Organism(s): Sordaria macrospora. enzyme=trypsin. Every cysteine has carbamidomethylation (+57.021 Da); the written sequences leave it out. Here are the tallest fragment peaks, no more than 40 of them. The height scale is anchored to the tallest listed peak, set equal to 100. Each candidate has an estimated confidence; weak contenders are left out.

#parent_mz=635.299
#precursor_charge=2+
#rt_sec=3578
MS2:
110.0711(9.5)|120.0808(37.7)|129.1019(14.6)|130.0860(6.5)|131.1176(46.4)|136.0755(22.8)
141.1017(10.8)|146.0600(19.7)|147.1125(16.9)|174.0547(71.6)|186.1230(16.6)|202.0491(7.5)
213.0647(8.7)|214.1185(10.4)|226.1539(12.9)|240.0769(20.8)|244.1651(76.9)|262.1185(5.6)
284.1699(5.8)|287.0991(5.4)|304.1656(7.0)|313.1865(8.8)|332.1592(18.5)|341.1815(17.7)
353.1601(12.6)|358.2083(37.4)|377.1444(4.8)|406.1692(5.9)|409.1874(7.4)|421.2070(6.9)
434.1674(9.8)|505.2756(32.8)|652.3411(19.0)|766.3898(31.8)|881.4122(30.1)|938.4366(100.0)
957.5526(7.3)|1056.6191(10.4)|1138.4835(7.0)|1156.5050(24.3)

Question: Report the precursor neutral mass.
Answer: That works out to 1268.583 Da: (m/z − 1.00728) × 2.

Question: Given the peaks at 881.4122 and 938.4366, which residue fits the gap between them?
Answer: The gap is 57.0244, which matches glycine (G), residue mass 57.0215.

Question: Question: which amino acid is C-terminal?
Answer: K, lysine.

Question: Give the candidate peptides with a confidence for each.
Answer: LW(+31.99)GDNFFNPK
Reliability: 90%

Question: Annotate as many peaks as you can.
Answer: {"120.0808": "Imm-F", "129.1019": "y1-18", "130.0860": "y1-17", "147.1125": "y1", "226.1539": "y2-18", "244.1651": "y2", "262.1185": "int(NF)", "287.0991": "int(GDN)", "304.1656": "a2", "332.1592": "b2", "341.1815": "y3-17", "358.2083": "y3", "377.1444": "int(DNF)", "409.1874": "int(NFF)", "434.1674": "int(GDNF)", "505.2756": "y4", "652.3411": "y5", "766.3898": "y6", "881.4122": "y7", "938.4366": "y8", "1138.4835": "y9-18", "1156.5050": "y9"}

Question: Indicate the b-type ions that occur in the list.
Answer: b2.

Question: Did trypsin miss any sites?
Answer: The peptide contains none.

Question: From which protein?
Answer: Elongation factor 2 (SMACR_00852, A0A8S9A7J5), residues 246 to 255.